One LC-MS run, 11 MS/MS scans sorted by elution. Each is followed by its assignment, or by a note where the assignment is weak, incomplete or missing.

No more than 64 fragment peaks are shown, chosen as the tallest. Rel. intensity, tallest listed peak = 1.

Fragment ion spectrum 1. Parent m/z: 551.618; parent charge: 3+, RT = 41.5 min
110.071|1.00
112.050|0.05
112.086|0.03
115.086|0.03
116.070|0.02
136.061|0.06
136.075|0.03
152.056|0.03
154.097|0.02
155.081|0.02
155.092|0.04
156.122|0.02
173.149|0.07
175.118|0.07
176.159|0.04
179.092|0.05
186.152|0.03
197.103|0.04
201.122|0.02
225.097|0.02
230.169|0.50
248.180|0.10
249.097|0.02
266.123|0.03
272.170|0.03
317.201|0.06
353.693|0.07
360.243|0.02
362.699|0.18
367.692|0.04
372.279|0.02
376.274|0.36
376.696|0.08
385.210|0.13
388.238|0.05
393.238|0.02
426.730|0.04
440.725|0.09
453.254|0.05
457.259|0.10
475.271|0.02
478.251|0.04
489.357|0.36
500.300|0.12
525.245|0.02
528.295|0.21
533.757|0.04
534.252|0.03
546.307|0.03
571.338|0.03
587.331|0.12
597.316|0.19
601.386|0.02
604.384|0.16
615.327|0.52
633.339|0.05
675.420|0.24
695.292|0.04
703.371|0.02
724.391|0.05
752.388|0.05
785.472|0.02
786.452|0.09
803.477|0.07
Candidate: (tmt)-SASAS(ph)HQADIK(tmt), 85%; else (tmt)-SAS(ph)ASHQADIK(tmt), 15%
Modified residues: a TMT 6/10/11-plex tag on the N-terminus, phosphorylation on S5 and a TMT 6/10/11-plex tag on K11
Neutral mass: 1651.832 Da
Assigned peaks, assuming the first:
mz,ion
110.071,immonium H
615.327,b5-H3PO4
230.169,intact tag
489.357,y2
376.274,y1
675.420,y4
528.295,b4-H2O
604.384,y3
457.259,b3-H2O
440.725,b7-H3PO4^2+
786.452,y5-NH3
376.696,b6-H3PO4^2+
803.477,y5
317.201,b1
752.388,b6-H3PO4
388.238,b2
533.757,b9-H3PO4^2+
695.292,b5-H2O
266.123,HQ internal
546.307,b4
360.243,a2
785.472,y5-H2O
393.238,y5-H2O^2+
475.271,b3

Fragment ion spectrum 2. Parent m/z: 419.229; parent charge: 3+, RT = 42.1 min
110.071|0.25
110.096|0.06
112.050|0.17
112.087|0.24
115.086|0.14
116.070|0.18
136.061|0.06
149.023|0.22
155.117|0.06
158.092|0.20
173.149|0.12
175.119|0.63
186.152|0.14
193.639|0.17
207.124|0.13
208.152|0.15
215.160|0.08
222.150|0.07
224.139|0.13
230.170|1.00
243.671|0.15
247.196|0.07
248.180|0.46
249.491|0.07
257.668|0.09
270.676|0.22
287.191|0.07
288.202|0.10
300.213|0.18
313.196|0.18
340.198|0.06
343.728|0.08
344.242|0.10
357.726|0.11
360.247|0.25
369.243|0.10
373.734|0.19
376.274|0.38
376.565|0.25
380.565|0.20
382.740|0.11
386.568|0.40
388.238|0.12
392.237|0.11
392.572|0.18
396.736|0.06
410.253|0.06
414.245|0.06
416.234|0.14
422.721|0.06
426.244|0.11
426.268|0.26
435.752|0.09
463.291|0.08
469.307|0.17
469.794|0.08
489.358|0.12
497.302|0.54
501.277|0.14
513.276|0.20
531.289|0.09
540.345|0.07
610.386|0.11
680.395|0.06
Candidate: (tmt)-RGALSS(ph)SLR, 70%; else (tmt)-RGALS(ph)SSLR, 15%; else (tmt)-RGALSSS(ph)LR, 10%
Neutral mass: 1254.665 Da
Assigned peaks, assuming the first:
mz,ion
230.170,intact tag
175.119,y1
497.302,b3-NH3
386.568,p-H3PO4^3+
426.268,b2-NH3
112.087,immonium R-NH3
158.092,y1-NH3
193.639,b1^2+
610.386,b4-NH3
357.726,b5^2+
392.237,b6-H3PO4^2+
288.202,y2
435.752,b7-H3PO4^2+
531.289,y5-H3PO4
257.668,b3^2+
222.150,b2^2+

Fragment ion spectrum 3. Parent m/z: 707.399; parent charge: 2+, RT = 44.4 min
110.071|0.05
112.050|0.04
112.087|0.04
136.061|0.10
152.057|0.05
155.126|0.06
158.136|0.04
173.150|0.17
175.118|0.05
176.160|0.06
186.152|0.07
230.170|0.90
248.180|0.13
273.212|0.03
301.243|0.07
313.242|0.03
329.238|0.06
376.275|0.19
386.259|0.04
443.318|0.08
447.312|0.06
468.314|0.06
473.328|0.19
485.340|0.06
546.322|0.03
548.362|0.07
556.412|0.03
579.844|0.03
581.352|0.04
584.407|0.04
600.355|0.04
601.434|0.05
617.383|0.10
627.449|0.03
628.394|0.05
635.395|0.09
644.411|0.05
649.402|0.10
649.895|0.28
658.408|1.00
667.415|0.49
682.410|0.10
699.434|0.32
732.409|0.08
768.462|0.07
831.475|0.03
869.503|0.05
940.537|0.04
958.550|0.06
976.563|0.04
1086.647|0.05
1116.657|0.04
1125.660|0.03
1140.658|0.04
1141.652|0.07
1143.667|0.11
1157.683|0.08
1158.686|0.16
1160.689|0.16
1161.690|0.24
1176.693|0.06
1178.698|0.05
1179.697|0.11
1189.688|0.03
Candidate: (tmt)-VRVDS(ph)TAK(tmt), 98%
Modified residues: a TMT 6/10/11-plex tag on the N-terminus, phosphorylation on S5 and a TMT 6/10/11-plex tag on K8
Neutral mass: 1412.783 Da
Assigned peaks:
mz,ion
658.408,p-H3PO4^2+
230.170,intact tag
699.434,b4
376.275,y1
617.383,y4-H3PO4
682.410,b4-NH3
732.409,y5-H3PO4
768.462,b5-H3PO4
548.362,y3
301.243,a1
485.340,b2
447.312,y2
468.314,b2-NH3
329.238,b1
869.503,b6-H3PO4
112.087,immonium R-NH3
584.407,b3
940.537,b7-H3PO4
831.475,y6-H3PO4
556.412,a3

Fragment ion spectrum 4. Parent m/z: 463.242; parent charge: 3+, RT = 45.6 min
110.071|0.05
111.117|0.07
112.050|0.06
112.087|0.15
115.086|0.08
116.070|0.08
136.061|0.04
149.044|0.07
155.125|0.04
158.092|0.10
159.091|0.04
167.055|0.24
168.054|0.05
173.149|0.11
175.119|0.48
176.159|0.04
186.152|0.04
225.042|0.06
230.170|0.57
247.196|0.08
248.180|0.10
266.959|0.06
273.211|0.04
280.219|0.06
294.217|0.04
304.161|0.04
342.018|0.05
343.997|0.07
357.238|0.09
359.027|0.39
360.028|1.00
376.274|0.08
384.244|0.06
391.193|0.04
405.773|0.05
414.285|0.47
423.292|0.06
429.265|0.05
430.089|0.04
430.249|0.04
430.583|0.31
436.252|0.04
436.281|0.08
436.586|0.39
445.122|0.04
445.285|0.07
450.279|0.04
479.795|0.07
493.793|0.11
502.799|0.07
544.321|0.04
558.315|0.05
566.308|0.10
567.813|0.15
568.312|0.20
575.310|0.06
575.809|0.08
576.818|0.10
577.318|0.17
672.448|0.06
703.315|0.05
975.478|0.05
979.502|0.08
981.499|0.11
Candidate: (tmt)-K(tmt)GS(ph)WSER, 90%
Modified residues: a TMT 6/10/11-plex tag on the N-terminus, a TMT 6/10/11-plex tag on K1 and phosphorylation on S3
Neutral mass: 1386.704 Da
Assigned peaks:
mz,ion
230.170,intact tag
175.119,y1
430.583,p-H3PO4^3+
112.087,immonium R-NH3
493.793,b5-H3PO4^2+
158.092,y1-NH3
357.238,b3-H3PO4^2+
979.502,b4-H2O
703.315,y6-H3PO4
558.315,b6-H3PO4^2+
294.217,b1^2+
159.091,immonium W
304.161,y2
391.193,y3
450.279,b4-H3PO4^2+

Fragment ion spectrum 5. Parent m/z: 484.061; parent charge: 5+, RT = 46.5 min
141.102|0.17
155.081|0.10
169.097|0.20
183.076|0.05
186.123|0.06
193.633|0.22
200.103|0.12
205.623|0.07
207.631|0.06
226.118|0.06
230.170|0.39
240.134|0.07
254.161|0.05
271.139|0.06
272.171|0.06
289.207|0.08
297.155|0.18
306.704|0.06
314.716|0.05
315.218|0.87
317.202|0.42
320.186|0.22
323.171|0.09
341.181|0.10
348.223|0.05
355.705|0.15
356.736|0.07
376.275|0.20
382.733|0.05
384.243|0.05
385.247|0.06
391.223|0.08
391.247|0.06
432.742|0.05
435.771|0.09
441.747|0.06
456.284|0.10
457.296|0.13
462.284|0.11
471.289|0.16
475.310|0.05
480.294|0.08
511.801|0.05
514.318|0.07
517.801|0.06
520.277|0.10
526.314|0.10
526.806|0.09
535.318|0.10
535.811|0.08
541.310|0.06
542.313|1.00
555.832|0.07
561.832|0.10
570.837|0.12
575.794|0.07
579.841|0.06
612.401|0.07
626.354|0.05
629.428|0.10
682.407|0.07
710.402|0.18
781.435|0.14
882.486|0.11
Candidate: (tmt)-SPAGPAATPAQAQAAST(ph)PRK(tmt), 95%
Modified residues: a TMT 6/10/11-plex tag on the N-terminus, phosphorylation on T17 and a TMT 6/10/11-plex tag on K20
Neutral mass: 2415.269 Da
Assigned peaks:
mz,ion
542.313,b4
315.218,y3^2+
317.202,b1
230.170,intact tag
376.275,y1
169.097,PA internal
710.402,b6
297.155,PAQ internal
141.102,PA-CO internal
471.289,y7-H3PO4^2+
781.435,b7
457.296,a3
570.837,y9-H3PO4^2+
200.103,AQ internal
882.486,b8
520.277,y7^2+
341.181,PAAT internal
629.428,y3
155.081,GP internal
535.318,y8-H3PO4^2+
435.771,y6-H3PO4^2+
323.171,PAGP internal
289.207,a1
612.401,y3-NH3
682.407,a6
356.736,y4-H3PO4^2+
240.134,PAA internal
514.318,a4
575.794,y8-NH3^2+
306.704,y3-NH3^2+
226.118,PAG internal
271.139,AQA internal
254.161,PR internal

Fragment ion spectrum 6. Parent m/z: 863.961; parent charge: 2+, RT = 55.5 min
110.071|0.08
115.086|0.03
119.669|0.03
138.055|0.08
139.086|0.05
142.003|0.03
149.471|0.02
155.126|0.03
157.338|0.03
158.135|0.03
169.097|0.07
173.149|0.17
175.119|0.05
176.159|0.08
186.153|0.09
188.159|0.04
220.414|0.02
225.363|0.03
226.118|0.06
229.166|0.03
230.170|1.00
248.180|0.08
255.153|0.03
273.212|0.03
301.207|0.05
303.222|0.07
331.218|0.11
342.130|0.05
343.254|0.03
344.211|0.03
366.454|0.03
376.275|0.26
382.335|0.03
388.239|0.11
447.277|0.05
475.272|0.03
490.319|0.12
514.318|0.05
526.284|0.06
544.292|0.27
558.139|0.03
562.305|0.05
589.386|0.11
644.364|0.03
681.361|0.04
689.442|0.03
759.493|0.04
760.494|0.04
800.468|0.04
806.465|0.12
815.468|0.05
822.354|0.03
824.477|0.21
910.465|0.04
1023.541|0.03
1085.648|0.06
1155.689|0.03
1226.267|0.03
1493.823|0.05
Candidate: (tmt)-TGSS(ph)PTQGIVNK(tmt), 90%; else (tmt)-TGSSPT(ph)QGIVNK(tmt), 5%
Modified residues: a TMT 6/10/11-plex tag on the N-terminus, phosphorylation on S4 and a TMT 6/10/11-plex tag on K12
Neutral mass: 1725.907 Da
Assigned peaks, assuming the first:
mz,ion
230.170,intact tag
544.292,b4-H3PO4
376.275,y1
490.319,y2
388.239,b2
331.218,b1
589.386,y3
303.222,a1
1085.648,y8
447.277,a3
759.493,y5
475.272,b3
822.354,b6-H2O

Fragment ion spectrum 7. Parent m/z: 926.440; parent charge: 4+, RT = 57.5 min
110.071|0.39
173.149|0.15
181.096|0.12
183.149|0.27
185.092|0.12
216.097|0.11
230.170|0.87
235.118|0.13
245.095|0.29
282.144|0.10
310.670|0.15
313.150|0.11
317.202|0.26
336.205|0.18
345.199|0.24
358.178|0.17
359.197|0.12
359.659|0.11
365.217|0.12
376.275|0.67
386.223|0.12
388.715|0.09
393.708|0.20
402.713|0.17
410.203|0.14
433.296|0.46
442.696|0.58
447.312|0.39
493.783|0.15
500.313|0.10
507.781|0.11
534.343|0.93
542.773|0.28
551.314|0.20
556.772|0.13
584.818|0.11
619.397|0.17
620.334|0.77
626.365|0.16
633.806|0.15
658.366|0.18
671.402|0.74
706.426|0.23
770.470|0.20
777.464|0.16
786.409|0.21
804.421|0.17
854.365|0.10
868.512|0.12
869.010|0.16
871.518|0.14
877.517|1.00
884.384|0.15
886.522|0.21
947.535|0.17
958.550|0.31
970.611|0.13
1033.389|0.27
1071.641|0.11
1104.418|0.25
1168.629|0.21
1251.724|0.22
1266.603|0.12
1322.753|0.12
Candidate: (tmt)-SPHS(ph)PSPIATPPSQSSSC(cam)SDAPM(ox)LSTVHSAK(tmt), 99%
Modified residues: a TMT 6/10/11-plex tag on the N-terminus, phosphorylation on S4, carbamidomethylation on C18, oxidation on M23 and a TMT 6/10/11-plex tag on K31
Neutral mass: 3701.731 Da
Assigned peaks:
mz,ion
534.343,y3
230.170,intact tag
620.334,b4-H3PO4
671.402,y4
376.275,y1
442.696,b6-H2O^2+
110.071,immonium H
447.312,y2
958.550,y7
245.095,PM(ox) internal
317.202,b1
1251.724,y10-CH4SO
551.314,b3
770.470,y5
336.205,y4^2+
658.366,y10^2+
358.178,PM(ox)L internal
804.421,b6-H3PO4
402.713,b6-H3PO4^2+
626.365,y10-CH4SO^2+
884.384,b6-H2O
633.806,b10-H2O^2+
310.670,b4-H3PO4^2+
871.518,y6
410.203,PPSQ internal
235.118,PH internal
556.772,b8^2+
1266.603,b10-H2O
359.197,b5-H3PO4^2+
185.092,PS internal
1322.753,y11-CH4SO
216.097,SQ internal
313.150,PSQ internal
359.659,b4^2+
507.781,b8-H3PO4^2+
1071.641,y8
282.144,PSP internal

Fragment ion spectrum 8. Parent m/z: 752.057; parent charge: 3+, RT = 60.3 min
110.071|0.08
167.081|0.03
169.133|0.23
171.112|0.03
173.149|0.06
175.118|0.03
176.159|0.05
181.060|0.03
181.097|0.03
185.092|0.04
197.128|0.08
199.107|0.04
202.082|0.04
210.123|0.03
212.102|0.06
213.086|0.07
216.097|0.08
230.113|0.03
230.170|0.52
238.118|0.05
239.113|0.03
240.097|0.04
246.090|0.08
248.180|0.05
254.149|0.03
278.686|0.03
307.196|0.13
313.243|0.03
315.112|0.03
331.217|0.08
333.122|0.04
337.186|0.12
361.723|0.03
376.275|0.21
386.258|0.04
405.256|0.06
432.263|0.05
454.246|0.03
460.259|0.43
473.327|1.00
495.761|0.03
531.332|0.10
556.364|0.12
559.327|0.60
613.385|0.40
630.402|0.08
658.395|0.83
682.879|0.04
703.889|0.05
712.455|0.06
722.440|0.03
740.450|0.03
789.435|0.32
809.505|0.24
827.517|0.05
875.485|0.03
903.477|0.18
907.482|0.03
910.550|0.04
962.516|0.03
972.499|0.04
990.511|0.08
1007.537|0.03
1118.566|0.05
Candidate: (tmt)-TEVVMNSQQTPVGT(ph)PK(tmt), 99%
Modified residues: a TMT 6/10/11-plex tag on the N-terminus, phosphorylation on T14 and a TMT 6/10/11-plex tag on K16
Neutral mass: 2253.149 Da
Assigned peaks:
mz,ion
473.327,y2
658.395,b4
559.327,b3
230.170,intact tag
460.259,b2
613.385,y4-H3PO4
789.435,b5
809.505,y6-H3PO4
169.133,PV-CO internal
376.275,y1
903.477,b6
307.196,y4-H3PO4^2+
556.364,y3-H3PO4
531.332,a3
331.217,b1
630.402,a4
197.128,PV internal
246.090,MN internal
990.511,b7
216.097,SQ internal
212.102,QT-H2O internal
405.256,y6-H3PO4^2+
712.455,y5-H3PO4
1118.566,b8
432.263,a2
972.499,b7-H2O
202.082,NS internal
910.550,y7-H3PO4
333.122,MNS internal
199.107,TP internal
315.112,MNS-H2O internal
230.113,QT internal
454.246,y6^2+
171.112,TP-CO internal
254.149,PVG internal
907.482,y6
181.097,TP-H2O internal
875.485,a6
495.761,y7-H2O^2+
278.686,y3-H3PO4^2+
962.516,a7

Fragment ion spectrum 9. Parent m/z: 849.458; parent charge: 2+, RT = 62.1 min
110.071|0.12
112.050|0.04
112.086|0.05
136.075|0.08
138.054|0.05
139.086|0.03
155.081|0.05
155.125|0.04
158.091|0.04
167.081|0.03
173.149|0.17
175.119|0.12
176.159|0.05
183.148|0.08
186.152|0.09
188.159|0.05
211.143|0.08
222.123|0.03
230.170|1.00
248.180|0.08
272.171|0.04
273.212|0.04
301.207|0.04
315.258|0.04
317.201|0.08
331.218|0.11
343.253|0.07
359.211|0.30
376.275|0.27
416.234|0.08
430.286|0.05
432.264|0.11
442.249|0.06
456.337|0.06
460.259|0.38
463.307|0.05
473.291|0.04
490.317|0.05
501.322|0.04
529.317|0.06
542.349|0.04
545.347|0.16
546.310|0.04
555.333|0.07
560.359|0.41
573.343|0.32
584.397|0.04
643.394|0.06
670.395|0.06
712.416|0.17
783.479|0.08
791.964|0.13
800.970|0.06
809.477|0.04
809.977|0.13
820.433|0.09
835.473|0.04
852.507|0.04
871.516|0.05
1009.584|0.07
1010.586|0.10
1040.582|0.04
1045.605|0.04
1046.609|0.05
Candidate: (tmt)-ETLPISST(ph)PSK(tmt), 85%; else (tmt)-ETLPISS(ph)TPSK(tmt), 5%; else (tmt)-ETLPIS(ph)STPSK(tmt), 5%
Modified residues: a TMT 6/10/11-plex tag on the N-terminus, phosphorylation on T8 and a TMT 6/10/11-plex tag on K11
Neutral mass: 1696.901 Da
Assigned peaks, assuming the first:
mz,ion
230.170,intact tag
560.359,y3
460.259,b2
573.343,b3
359.211,b1
376.275,y1
545.347,a3
432.264,a2
331.218,a1
783.479,b5
555.333,b3-H2O
670.395,b4
442.249,b2-H2O
643.394,y4-H3PO4
463.307,y2
542.349,y3-H2O
1040.582,b8-H3PO4
852.507,b6-H2O

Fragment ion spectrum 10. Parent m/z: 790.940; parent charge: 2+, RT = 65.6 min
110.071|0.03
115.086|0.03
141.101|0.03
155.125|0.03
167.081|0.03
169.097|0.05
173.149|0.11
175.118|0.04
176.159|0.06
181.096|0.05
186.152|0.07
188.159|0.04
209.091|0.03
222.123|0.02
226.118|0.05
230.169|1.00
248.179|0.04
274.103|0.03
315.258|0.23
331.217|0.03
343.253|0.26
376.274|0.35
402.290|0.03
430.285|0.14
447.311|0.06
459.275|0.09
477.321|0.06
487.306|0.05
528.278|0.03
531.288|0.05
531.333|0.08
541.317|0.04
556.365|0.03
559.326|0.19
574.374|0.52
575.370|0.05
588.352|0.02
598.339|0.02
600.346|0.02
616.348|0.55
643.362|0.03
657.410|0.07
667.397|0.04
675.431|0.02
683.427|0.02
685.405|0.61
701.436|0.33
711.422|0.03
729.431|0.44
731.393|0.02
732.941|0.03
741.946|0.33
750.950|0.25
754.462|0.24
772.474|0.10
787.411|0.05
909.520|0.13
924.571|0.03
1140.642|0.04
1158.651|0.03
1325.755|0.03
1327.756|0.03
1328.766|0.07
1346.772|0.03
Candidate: (tmt)-ISEGLPT(ph)PTK(tmt), 99%
Modified residues: a TMT 6/10/11-plex tag on the N-terminus, phosphorylation on T7 and a TMT 6/10/11-plex tag on K10
Neutral mass: 1579.865 Da
Assigned peaks:
mz,ion
230.169,intact tag
616.348,b4
574.374,y3
729.431,b5
376.274,y1
701.436,a5
741.946,p-H3PO4^2+
343.253,b1
754.462,y5-H3PO4
315.258,a1
559.326,b3
430.285,b2
909.520,b7-H3PO4
531.333,a3
657.410,y4-H3PO4
477.321,y2
1140.642,y9-H3PO4
541.317,b3-H2O
274.103,SEG internal
402.290,a2
924.571,y7-H3PO4
711.422,b5-H2O
556.365,y3-H2O
588.352,a4
598.339,b4-H2O

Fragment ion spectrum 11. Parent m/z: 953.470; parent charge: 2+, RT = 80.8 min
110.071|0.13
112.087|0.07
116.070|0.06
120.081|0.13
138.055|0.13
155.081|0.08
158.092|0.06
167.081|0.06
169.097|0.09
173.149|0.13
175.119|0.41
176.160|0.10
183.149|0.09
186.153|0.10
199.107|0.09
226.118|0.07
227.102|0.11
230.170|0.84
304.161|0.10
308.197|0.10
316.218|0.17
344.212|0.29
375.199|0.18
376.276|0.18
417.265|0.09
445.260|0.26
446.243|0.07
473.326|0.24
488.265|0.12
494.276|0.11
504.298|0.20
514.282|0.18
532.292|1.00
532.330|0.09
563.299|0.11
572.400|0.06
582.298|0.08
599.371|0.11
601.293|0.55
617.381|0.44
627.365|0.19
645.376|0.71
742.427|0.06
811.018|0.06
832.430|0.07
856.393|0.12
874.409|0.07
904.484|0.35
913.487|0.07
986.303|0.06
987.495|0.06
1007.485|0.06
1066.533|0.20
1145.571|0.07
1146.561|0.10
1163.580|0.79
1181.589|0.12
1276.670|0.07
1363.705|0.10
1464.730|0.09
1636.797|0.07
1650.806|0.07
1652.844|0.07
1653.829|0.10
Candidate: (tmt)-NTSLPPLWS(ph)PEAER, 99%
Modified residues: a TMT 6/10/11-plex tag on the N-terminus and phosphorylation on S9
Neutral mass: 1904.925 Da
Assigned peaks:
mz,ion
532.292,b3
230.170,intact tag
1163.580,y10-H3PO4
645.376,b4
601.293,y5
617.381,a4
175.119,y1
904.484,p-H3PO4^2+
344.212,b1
445.260,b2
504.298,a3
1066.533,y9-H3PO4
627.365,b4-H2O
514.282,b3-H2O
375.199,y3
316.218,a1
856.393,y7-H3PO4
494.276,PPLW internal
227.102,PE internal
1363.705,y12-H3PO4
304.161,y2
308.197,LPP internal
199.107,PE-CO internal
417.265,a2
582.298,y10-H3PO4^2+
112.087,immonium R-NH3
1276.670,y11-H3PO4
742.427,b5
158.092,y1-NH3

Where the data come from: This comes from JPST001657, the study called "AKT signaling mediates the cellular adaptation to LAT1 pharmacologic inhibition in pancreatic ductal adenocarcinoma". The sample was obtained from Homo sapiens. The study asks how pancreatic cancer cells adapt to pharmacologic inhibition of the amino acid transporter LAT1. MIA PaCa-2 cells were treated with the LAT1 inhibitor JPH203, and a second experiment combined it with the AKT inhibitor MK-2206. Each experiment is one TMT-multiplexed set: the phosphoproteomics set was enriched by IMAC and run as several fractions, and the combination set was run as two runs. The digest was prepared with trypsin. The data come from Q Exactive.